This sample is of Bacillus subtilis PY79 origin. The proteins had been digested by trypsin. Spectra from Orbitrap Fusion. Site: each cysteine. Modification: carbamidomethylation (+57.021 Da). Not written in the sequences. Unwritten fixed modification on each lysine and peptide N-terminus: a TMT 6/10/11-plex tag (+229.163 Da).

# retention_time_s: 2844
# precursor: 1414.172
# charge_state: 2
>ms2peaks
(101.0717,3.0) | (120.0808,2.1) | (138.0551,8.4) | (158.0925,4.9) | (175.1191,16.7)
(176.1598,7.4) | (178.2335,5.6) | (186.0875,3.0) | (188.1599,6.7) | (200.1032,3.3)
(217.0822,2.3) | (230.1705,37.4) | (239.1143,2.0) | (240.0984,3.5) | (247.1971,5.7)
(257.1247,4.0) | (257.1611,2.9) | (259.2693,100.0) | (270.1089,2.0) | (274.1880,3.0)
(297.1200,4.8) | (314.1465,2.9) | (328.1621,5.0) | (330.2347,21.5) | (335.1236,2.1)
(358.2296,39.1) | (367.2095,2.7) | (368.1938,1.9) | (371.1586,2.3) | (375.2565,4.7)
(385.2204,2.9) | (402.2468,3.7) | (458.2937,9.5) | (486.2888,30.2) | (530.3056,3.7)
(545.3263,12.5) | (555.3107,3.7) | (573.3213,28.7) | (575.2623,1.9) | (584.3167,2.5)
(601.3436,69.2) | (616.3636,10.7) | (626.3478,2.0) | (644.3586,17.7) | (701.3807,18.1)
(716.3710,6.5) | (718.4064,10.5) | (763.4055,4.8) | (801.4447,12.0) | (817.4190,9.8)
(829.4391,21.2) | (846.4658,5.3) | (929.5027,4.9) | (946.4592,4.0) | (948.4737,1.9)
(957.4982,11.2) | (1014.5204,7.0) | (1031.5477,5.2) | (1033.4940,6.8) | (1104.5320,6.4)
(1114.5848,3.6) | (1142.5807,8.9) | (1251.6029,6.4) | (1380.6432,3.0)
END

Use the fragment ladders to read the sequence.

The precursor, m/z 1414.172 with charge state 2+, has neutral mass 2826.329 Da.

Take water plus a proton (19.018) as the start and read the y series from the C-terminus:
y1 175.1191: +156.1013 = R
y2 274.1880: +99.0689 = V
y3 402.2468: +128.0588 = Q
y4 530.3056: +128.0588 = Q
y5 601.3436: +71.0380 = A
y6 716.3710: +115.0274 = D
y7 817.4190: +101.0480 = T
y8 946.4592: +129.0402 = E
y9 1033.4940: +87.0348 = S
y10 1104.5320: +71.0380 = A
y11 1251.6029: +147.0709 = F
y12 1380.6432: +129.0403 = E
The whole peptide (MH+) lies 1446.69 above the last y ion, matching a stretch of undetermined residues

b ions, from the N-terminus, starting at a proton (1.007):
b1 358.2296: +357.2223 = Q with the terminal +229.16
b2 486.2888: +128.0592 = Q
b3 573.3213: +87.0325 = S
b4 644.3586: +71.0373 = A
b5 701.3807: +57.0221 = G
b6 829.4391: +128.0584 = Q
b7 957.4982: +128.0591 = Q
b8 1014.5204: +57.0222 = G
b9 1142.5807: +128.0603 = Q

The complement of y 1380.6432 lies 305.12 from b 1142.5807: a stretch of undetermined residues

The steps fix QQSAGQQGQ<305.12>EFASETDAQQVR, where a mass stands for residues that they leave open.

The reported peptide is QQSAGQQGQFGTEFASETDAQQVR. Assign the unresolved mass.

Gap 305.12 -> FGT (305.138)
Calculated mass 2826.337 Da; observed 2826.329 Da.

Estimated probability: 0.99
Fragment assignments:
101.0717,imm. Q
120.0808,imm. F
158.0925,y1-NH3
175.1191,y1
186.0875,GQ internal
200.1032,AQ internal
217.0822,SE internal
230.1705,intact tag
257.1247,QQ internal
257.1611,y2-NH3
274.1880,y2
314.1465,GQQ internal
328.1621,AQQ internal
330.2347,a1
358.2296,b1
385.2204,y3-NH3
402.2468,y3
458.2937,a2
486.2888,b2
530.3056,y4
545.3263,a3
555.3107,b3-H2O
573.3213,b3
584.3167,y5-NH3
601.3436,y5
616.3636,a4
626.3478,b4-H2O
644.3586,b4
701.3807,b5
716.3710,y6
801.4447,a6
817.4190,y7
829.4391,b6
929.5027,a7
946.4592,y8
957.4982,b7
1014.5204,b8
1033.4940,y9
1104.5320,y10
1114.5848,a9
1142.5807,b9
1251.6029,y11
1380.6432,y12